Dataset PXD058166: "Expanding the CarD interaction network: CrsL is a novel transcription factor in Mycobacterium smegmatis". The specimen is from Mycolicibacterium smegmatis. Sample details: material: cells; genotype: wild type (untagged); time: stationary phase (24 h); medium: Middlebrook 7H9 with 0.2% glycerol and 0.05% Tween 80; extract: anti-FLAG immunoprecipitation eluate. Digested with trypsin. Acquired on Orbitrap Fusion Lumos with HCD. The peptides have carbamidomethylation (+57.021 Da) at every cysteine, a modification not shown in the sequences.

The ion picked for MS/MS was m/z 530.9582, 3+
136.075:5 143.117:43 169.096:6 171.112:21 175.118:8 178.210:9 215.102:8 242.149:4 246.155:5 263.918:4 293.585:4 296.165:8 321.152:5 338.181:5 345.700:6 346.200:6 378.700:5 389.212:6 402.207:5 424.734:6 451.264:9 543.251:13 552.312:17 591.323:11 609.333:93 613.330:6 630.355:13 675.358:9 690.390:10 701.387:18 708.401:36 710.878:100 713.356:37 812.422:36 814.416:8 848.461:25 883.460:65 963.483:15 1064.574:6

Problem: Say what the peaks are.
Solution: 175.118: y1; 338.181: y2; 451.264: y3; 552.312: y4; 609.333: y5; 708.401: y6; 1064.574: y10; 675.358: y12²⁺; 710.878: y13²⁺; 171.112: b2; 242.149: b3; 713.356: b7; 812.422: b8; 883.460: b9; 321.152: y2-NH3; 591.323: y5-H2O; 296.165: y5-H2O²⁺; 690.390: y6-H2O; 345.700: y6-H2O²⁺; 143.117: a2; 215.102: DV internal; 136.075: Y immonium

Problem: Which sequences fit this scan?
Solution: AVAERADVAVGTLYR
Match confidence: secure, 99%

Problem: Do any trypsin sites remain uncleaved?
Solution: Yes, 1; the enzyme did not cut after R5.

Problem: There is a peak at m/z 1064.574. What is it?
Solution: The signal at m/z 1064.574 is annotated y10: the last 10 residues (ADVAVGTLYR), charge 1+.

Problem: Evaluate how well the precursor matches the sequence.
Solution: Theoretical m/z 530.9581; mass error +0.1 ppm.